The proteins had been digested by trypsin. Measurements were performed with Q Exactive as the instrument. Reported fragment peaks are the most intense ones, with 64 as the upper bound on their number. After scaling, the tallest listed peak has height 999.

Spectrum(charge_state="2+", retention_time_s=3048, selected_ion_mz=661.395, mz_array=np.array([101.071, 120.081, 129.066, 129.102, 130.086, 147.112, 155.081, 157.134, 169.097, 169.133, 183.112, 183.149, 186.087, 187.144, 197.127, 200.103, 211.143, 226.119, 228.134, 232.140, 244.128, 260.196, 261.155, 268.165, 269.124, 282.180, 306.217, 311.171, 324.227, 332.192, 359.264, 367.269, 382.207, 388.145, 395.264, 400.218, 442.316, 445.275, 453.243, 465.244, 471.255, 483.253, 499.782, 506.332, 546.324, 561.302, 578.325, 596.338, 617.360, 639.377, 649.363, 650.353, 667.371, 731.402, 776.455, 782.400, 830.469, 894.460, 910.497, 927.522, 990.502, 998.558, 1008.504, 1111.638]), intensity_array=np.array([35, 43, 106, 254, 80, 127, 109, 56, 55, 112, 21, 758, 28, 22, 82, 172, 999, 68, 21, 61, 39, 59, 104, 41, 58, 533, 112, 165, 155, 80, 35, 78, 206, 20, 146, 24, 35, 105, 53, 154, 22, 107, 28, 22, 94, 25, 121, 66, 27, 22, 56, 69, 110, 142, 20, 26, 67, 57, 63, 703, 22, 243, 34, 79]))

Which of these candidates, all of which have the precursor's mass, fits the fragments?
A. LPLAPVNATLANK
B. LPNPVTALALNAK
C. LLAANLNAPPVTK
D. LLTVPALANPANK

Option: A; peptide: LPLAPVNATLANK. How many b and y ions does each candidate match? 15 for A, 5 for B, 1 for C and 3 for D.

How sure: very high
Peak identities:
129.102 y1-H2O+
130.086 y1-NH3+
147.112 y1+
169.097 int(AP)
169.133 int(PV-CO)
183.149 a2+
186.087 int(NA)
197.127 int(PV)
211.143 b2+
244.128 y2-NH3+
261.155 y2+
268.165 int(APV)
282.180 int(PLA)
306.217 b3-H2O+
311.171 int(PVN)
324.227 b3+
332.192 y3+
367.269 a4+
382.207 int(APVN)
395.264 b4+
400.218 int(NATL)
445.275 y4+
483.253 int(PVNAT)
499.782 y10++
546.324 y5+
596.338 y12-NH3++
617.360 y6+
731.402 y7+
830.469 y8+
910.497 y9-NH3+
927.522 y9+
998.558 y10+
1111.638 y11+